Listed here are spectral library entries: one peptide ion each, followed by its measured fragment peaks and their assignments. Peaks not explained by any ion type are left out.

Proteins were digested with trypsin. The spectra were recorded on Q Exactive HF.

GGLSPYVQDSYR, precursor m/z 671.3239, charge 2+
101.071 | 16 = Imm-Q; 112.087 | 6 = Imm-R-17; 136.075 | 20 = Imm-Y; 175.118 | 36 = y1; 228.134 | 30 = b3
258.144 | 8 = GLS internal; 297.154 | 10 = b4-18; 315.165 | 15 = b4; 425.212 | 20 = y3; 514.244 | 25 = y8^2+
540.240 | 12 = y4; 668.295 | 33 = y5; 767.363 | 42 = y6; 930.428 | 28 = y7; 1027.482 | 100 = y8
1114.510 | 13 = y9
Posterior probability: 99%